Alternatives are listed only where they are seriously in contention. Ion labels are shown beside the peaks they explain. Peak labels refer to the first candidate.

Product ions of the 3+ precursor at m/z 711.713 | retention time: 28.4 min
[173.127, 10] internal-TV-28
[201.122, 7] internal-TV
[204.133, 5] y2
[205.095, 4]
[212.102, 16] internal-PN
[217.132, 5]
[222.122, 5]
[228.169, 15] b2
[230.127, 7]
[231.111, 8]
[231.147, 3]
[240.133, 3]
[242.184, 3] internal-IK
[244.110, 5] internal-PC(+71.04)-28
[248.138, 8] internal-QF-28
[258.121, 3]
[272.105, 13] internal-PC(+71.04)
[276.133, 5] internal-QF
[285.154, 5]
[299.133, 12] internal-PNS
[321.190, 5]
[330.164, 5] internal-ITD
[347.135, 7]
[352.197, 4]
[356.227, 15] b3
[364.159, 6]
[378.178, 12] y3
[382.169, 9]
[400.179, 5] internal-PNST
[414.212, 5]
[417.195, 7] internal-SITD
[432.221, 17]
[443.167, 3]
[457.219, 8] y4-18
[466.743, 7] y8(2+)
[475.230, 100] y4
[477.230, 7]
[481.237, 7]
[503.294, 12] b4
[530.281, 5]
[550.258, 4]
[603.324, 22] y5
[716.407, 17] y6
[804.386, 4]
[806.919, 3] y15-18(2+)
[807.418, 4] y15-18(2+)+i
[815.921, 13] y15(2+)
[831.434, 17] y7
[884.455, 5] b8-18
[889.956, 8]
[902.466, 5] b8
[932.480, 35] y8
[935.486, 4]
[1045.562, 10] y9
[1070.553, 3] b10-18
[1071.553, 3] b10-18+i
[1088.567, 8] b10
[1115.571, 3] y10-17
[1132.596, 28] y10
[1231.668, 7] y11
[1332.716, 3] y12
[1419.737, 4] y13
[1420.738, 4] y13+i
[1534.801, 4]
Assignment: VKQFPNSTVSITDIKPC(+71.04)GK
ID confidence: high, 90%
PTMs: propionamide on C17
Matched intensity: 76%
From protein: Lipid/polyisoprenoid-binding YceI-like domain-containing protein (Fjoh_1778, A5FJ15)
Protein positions: 98-116
Organism: Flavobacterium johnsoniae
Measured neutral mass: 2132.117 Da
Order taken from the database: V1-K2, P5-N6, G18-K19

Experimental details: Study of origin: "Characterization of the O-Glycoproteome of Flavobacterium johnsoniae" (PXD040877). Species: Flavobacterium johnsoniae UW101. Recorded for this sample: strain: UW101; material: soluble fraction; extract: SDS-PAGE gel bands, trypsin digest. The sample was digested using trypsin. The instrument in this experiment was Orbitrap Fusion Lumos.